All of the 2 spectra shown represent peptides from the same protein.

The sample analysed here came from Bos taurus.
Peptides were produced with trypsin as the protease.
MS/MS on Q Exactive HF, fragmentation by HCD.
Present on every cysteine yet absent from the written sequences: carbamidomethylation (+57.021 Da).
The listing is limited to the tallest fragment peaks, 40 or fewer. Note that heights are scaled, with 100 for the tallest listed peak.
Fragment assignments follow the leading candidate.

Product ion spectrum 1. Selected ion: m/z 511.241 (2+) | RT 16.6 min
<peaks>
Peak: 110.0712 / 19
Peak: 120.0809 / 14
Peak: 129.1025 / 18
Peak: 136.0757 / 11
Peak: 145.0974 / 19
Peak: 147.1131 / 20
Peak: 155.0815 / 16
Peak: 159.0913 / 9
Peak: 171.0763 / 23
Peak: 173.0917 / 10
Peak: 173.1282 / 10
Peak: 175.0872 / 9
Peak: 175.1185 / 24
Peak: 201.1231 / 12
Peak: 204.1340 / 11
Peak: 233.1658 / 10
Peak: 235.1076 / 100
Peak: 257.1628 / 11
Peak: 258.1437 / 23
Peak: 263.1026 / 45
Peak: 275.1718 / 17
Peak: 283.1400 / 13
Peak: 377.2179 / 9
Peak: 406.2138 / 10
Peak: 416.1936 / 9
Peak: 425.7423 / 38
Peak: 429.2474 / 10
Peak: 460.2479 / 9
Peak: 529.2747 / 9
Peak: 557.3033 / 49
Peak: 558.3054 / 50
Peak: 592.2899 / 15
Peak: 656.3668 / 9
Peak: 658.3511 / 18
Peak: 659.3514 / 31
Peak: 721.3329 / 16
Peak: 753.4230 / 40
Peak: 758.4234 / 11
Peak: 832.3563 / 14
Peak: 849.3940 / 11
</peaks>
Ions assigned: 147.1131 = y1 +K | 275.1718 = y2 +Q | 406.2138 = y3 +M | 592.2899 = y4 +W | 721.3329 = y5 +E | 849.3940 = y6 +Q | 173.0917 = b2 +AT | 129.1025 = y1-H2O | 257.1628 = y2-H2O | 258.1437 = y2-NH3 | 832.3563 = y6-NH3 | 416.1936 = y6-H2O++ | 155.0815 = b2-H2O | 283.1400 = b3-H2O | 145.0974 = a2 | 159.0913 = Imm-W
Best match: ATQEWMQK, 99%

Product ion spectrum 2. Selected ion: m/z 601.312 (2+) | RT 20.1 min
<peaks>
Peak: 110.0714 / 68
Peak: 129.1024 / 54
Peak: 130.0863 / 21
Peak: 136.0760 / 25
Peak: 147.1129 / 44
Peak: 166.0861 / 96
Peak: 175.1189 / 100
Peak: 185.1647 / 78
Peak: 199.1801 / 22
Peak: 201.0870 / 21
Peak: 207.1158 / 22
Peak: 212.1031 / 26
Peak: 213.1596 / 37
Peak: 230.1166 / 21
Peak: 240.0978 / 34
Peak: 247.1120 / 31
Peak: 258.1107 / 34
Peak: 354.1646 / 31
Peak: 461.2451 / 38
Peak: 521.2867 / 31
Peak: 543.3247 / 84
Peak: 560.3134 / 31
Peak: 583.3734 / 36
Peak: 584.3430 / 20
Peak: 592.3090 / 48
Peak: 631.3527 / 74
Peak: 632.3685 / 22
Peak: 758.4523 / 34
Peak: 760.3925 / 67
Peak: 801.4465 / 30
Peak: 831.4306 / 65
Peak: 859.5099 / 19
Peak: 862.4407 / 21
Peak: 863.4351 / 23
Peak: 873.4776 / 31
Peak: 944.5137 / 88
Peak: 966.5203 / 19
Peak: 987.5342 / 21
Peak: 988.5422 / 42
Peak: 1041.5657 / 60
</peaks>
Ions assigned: 175.1189 = y1 +R | 461.2451 = y4 +ASQ | 560.3134 = y5 +V | 631.3527 = y6 +A | 760.3925 = y7 +E | 831.4306 = y8 +A | 944.5137 = y9 +L | 258.1107 = b2 +QE | 240.0978 = b2-H2O | 354.1646 = b3-NH3 | 592.3090 = parent-H2O++
Best match: QELAEAVASQR, 99%
Looks chimeric with: VM[+15.9949]LGETNPADSKPGTIR, charge 3, m/z 601.31; its peaks: 247.1120 = b2 | 543.3247 = y5 | 758.4523 = y7 | 873.4776 = y8 | 1041.5657 = y10

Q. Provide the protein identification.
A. Nuclear mitotic apparatus protein 1 (NUMA1, A0ABI0P0E9).